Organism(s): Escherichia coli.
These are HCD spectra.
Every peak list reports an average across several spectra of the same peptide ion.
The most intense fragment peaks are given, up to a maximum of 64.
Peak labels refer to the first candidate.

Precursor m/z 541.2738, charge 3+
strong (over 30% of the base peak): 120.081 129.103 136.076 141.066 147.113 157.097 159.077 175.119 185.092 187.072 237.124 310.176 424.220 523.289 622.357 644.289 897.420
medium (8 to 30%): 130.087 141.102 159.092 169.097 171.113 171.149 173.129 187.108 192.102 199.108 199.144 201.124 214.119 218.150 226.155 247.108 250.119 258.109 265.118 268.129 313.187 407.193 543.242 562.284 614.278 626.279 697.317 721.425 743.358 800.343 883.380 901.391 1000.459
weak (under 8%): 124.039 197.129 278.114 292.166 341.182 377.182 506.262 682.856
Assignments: y(1) at 147.11 | y(2) at 310.18 | y(3) at 424.22 | y(4) at 523.29 | y(5) at 622.36 | y(6) at 721.43 | y(12)(2+) at 682.86 | b(2) at 187.07 | b(3) at 258.11 | b(8) at 800.34 | b(9) at 901.39 | b(10) at 1000.46 | y(1)-H2O at 129.10 | y(1)-NH3 at 130.09 | y(2)-H2O at 292.17 | y(3)-NH3 at 407.19 | y(4)-NH3 at 506.26 | b(9)-H2O at 883.38 | a(2) at 159.08 | internal AP-CO at 141.10 | internal AP at 169.10 | internal VV-CO at 171.15 | internal TV-CO at 173.13 | internal VV at 199.14 | internal TV at 201.12 | internal VN at 214.12 | internal PK at 226.16 | internal NY-CO at 250.12 | internal NY at 278.11 | internal VVN at 313.19 | internal PKD at 341.18 | internal VNY at 377.18 | internal PKDSD at 543.24 | internal PKDSDT at 644.29 | Y immonium at 136.08
ID: GEAPKDSDTVVVNYK, high
Molecular formula: C70H112N18O26 | Calculated mass: 1620.7995 Da | Matched intensity: 67% | Protein match: FKBP-type peptidyl-prolyl cis-trans isomerase FkpA (fkpA, P45523) | Stretches of unproven order: G1-E2, P4-D8